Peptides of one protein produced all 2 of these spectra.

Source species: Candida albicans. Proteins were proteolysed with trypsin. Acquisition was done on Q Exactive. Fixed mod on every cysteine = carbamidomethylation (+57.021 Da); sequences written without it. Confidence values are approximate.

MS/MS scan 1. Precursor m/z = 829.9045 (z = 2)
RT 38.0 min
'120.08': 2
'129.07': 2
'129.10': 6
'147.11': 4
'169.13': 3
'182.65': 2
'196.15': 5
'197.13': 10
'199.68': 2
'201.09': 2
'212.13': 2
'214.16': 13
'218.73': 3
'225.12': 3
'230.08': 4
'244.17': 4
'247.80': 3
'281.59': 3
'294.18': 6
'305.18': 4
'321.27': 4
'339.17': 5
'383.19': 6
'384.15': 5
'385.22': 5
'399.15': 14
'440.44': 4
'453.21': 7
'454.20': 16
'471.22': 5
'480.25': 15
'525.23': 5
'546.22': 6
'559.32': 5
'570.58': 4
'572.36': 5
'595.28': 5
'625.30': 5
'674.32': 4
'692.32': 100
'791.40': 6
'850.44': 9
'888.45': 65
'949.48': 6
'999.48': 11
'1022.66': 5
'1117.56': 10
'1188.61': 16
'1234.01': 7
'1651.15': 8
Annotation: 147.11 y1 +K, 294.18 y2 +F, 480.25 y4 +GE, 595.28 y5 +D, 692.32 y6 +P, 791.40 y7 +V, 888.45 y8 +P, 1117.56 y10 +TQ, 1188.61 y11 +A, 471.22 b4, 129.10 y1-H2O, 674.32 y6-H2O, 999.48 y9-NH3, 225.12 b2-NH3, 339.17 b3-NH3, 453.21 b4-H2O, 454.20 b4-NH3, 525.23 b5-NH3, 625.30 b6-H2O, 949.48 b9-H2O, 214.16 a2, 169.13 internal PV-CO, 197.13 internal PV, 230.08 internal ND, 399.15 internal PDGE, 546.22 internal PDGEF, 120.08 immonium F
Peptide call: QINDATQPVPDGEFK - 99%

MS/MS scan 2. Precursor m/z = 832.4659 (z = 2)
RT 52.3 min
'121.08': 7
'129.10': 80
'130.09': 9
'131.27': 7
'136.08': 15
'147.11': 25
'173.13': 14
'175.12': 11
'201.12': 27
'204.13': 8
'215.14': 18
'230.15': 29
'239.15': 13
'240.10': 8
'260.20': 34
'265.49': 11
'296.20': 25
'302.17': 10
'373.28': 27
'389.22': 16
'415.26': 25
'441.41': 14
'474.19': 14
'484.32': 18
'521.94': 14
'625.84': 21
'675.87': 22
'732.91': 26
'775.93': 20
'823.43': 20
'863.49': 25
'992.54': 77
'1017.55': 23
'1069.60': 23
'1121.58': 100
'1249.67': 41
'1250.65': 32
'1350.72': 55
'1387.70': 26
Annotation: 147.11 y1 +K, 260.20 y2 +L, 373.28 y3 +L, 863.49 y7, 992.54 y8 +E, 1121.58 y9 +E, 1249.67 y10 +K, 1350.72 y11 +T, 675.87 y11²⁺, 775.93 y13²⁺ +SI, 201.12 b2 +LS, 415.26 b4 +IT, 129.10 y1-H2O, 130.09 y1-NH3, 484.32 y4-NH3, 296.20 b3-H2O, 1387.70 b12-NH3, 173.13 a2, 215.14 internal IT, 230.15 internal TK, 302.17 internal SIT, 389.22 internal FQL
Peptide call: LSITKEESQFQLLK - 99%

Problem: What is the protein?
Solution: Rfa2p (RFA2, Q59Z33).

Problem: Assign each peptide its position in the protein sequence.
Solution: QINDATQPVPDGEFK (49-63), LSITKEESQFQLLK (240-253).

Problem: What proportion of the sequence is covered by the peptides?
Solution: Sequence coverage: 29/272 residues, 11%.